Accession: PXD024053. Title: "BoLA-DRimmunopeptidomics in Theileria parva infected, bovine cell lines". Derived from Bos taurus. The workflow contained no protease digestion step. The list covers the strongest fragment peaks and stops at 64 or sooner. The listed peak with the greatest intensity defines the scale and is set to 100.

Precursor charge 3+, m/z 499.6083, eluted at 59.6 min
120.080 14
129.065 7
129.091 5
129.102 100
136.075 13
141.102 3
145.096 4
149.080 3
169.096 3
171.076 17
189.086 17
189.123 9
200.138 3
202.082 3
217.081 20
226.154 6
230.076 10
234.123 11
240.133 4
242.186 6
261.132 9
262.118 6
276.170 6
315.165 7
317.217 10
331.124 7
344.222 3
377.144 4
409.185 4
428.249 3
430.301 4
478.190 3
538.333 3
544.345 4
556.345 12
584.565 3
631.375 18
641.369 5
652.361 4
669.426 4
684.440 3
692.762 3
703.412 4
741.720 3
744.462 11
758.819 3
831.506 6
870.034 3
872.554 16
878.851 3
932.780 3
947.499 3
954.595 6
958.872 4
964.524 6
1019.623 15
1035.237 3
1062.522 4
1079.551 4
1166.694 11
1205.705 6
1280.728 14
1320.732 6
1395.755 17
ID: TDNFFKISNLKLG, 99%
Mods: none
Calculated monoisotopic mass: 1495.8035 Da
Mass error: -0.3 ppm
Share of listed intensity explained: 39%
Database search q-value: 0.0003
From protein: Sortilin-related receptor (SORL1, A0AAA9TD06)
Species: Bos taurus
Identified fragments: y2 189.123, y3 317.217, y4 430.301, y5 544.345, y6 631.375, y7 744.462, y8 872.554, y9 1019.623, y10 1166.694, y11 1280.728, y12 1395.755, b2 217.081, b3 331.124, b4 478.190, a2 189.086, int ISN 315.165, int DNF 377.144, int NFF 409.185, int ISNL 428.249, immonium F 120.080